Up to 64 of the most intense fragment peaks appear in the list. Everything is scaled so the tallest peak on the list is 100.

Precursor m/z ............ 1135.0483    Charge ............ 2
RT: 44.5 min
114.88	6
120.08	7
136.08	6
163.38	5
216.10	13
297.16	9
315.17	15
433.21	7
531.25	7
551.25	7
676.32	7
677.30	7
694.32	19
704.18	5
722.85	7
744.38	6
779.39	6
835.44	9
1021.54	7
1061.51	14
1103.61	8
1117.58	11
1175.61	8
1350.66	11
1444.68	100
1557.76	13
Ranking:
1. NTVFSYIPNTAETSFYGMVK (confidence 0.90)
PTMs: none
Chemical formula: C104H153N23O32S
Cleavages seen: 6 of 19
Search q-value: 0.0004
Protein match: Amidophosphoribosyltransferase (Celly_1248, F0RGP7)
Species: Cellulophaga lytica
Observed mass: 2268.082 Da
Order not shown by the fragments: N1-T2, F4-Y6, P8-A11, E12-S14, F15-K20
Annotated peaks:
y6: 744.38
y9: 1061.51
y13: 1444.68
y13++: 722.85
y14: 1557.76
y14++: 779.39
b2: 216.10
b3: 315.17
b3-H2O: 297.16
b5-H2O: 531.25
b6-H2O: 694.32
imm(F): 120.08
imm(Y): 136.08

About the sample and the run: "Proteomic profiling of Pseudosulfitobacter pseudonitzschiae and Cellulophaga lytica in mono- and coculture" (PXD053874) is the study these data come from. The study covers Cellulophaga lytica and Pseudosulfitobacter pseudonitzschiae. Conditions of this sample: material: cells from agar colonies; medium: RMAR agar (1.2% agar). The enzyme used for digestion was trypsin. Peptides were fragmented with HCD and the spectra were recorded on Orbitrap Exploris 480.